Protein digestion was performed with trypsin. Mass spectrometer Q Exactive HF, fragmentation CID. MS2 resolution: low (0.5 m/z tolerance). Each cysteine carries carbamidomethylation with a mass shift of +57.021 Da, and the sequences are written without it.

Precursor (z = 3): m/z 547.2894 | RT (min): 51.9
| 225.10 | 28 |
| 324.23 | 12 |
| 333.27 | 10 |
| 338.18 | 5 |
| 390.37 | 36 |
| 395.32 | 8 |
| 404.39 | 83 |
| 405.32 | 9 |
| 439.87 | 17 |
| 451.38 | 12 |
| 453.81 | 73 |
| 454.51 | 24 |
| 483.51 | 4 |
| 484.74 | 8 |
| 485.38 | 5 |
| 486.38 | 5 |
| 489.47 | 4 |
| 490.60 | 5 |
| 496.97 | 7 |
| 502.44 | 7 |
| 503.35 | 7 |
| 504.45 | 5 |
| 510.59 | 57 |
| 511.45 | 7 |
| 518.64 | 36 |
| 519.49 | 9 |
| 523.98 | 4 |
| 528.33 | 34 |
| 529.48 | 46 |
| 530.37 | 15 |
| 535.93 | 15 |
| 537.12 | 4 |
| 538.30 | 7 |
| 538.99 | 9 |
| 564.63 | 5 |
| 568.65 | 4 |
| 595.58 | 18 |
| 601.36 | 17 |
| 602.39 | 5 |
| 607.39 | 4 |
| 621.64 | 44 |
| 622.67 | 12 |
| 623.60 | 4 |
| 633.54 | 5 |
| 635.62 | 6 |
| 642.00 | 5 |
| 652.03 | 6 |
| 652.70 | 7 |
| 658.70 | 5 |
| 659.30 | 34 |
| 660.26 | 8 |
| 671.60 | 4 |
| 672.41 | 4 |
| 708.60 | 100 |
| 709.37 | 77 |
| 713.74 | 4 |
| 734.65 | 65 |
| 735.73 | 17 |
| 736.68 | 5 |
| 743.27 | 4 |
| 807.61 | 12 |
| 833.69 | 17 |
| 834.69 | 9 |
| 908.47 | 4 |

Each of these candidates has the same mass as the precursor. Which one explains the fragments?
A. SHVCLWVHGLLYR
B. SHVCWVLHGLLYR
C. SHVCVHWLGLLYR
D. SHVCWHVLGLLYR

Selected: D, SHVCWHVLGLLYR. Series b and y, matched ions: 12 for A, 13 for B, 15 for C and 18 for D.

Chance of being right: 0.99
Ion assignments: 708.60 = y11²⁺, 404.39 = b6²⁺, 453.81 = b7²⁺, 734.65 = y6, 510.59 = b8²⁺, 621.64 = y5, 518.64 = y12³⁺, 659.30 = y10²⁺, 225.10 = b2, 595.58 = b10²⁺, 735.73 = y6+i, 833.69 = y7, 439.87 = y10³⁺, 451.38 = y3, 324.23 = b3, 807.61 = b6, 622.67 = y5+i, 834.69 = y7+i, 538.99 = b9²⁺, 652.03 = b11²⁺, 564.63 = y4